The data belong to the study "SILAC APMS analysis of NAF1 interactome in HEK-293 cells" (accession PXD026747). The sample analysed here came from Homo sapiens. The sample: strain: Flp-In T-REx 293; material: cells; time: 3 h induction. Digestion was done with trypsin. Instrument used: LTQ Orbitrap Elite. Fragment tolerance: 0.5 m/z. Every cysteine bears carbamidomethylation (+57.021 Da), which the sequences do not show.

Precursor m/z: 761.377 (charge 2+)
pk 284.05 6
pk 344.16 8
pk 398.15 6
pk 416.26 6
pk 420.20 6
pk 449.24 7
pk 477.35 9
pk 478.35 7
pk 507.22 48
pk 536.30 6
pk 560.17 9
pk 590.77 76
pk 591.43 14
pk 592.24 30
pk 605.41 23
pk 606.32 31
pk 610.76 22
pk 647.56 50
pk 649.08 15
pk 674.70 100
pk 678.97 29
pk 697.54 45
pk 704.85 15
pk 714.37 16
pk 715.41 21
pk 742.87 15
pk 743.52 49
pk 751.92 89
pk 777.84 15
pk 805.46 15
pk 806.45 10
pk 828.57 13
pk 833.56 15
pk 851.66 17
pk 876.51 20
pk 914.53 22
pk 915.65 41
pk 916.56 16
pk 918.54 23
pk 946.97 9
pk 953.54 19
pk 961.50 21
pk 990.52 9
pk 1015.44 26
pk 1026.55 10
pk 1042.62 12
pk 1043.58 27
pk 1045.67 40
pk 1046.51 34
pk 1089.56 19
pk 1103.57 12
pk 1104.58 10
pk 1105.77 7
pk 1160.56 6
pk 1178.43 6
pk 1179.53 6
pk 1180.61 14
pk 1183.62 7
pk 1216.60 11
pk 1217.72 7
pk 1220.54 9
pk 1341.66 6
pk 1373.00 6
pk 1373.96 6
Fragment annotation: 284.05 (b3-H2O); 344.16 (y2); 507.22 (y3); 606.32 (y4); 610.76 (y9(2+)); 751.92 (precursor-H2O(2+)); 833.56 (y6); 961.50 (y7); 1015.44 (b9); 1089.56 (y8); 1160.56 (b10-H2O); 1178.43 (b10); 1179.53 (b10 13C); 1220.54 (y9); 1341.66 (b11)
Call: DSVMQQNLVYYR[Label:13C(6)] [0.99]
Modifications: a heavy SILAC label on R12
Molecular formula: C60[13C]6H102N18O21S
Calculated mass: 1520.7389 Da
Protein match: Endoplasmic reticulum protein SC65 (P3H4, Q92791)
Species: Homo sapiens
Neutral mass: 1520.739 Da
Residues the ladder does not order: D1-V3, N7-L8